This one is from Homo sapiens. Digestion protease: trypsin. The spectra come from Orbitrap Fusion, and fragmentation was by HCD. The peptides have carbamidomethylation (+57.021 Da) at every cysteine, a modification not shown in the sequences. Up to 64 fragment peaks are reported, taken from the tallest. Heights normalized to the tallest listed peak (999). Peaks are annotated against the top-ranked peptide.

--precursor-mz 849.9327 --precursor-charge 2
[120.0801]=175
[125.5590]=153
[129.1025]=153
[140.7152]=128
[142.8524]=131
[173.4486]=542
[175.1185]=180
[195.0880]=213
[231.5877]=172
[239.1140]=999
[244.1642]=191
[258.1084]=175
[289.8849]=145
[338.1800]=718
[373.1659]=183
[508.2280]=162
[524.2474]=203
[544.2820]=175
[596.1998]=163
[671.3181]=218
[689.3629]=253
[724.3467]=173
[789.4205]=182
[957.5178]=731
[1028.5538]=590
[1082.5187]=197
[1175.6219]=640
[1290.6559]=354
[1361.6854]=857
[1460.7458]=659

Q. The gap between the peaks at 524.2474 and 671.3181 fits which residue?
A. They sit 147.0707 apart, and that matches phenylalanine (F) (residue mass 147.0684).

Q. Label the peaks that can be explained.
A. 239.1140 b2, 1361.6854 y12, 957.5178 y8, 338.1800 b3, 1460.7458 y13, 1175.6219 y10, 1028.5538 y9, 1290.6559 y11, 671.3181 b6, 524.2474 b5, 175.1185 y1, 544.2820 y4-NH3, 120.0801 imm(F), 724.3467 b7-H2O

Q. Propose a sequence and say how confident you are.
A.
1. THVADFAPEVAWVTR [99%]

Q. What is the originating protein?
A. Bifunctional glutamate/proline--tRNA ligase (EPRS1, P07814), residues 1092 to 1106.

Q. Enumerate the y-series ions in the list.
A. y1, y8, y9, y10, y11, y12 and y13.

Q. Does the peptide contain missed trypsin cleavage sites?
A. There are none.

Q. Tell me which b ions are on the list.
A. b2, b3, b5 and b6.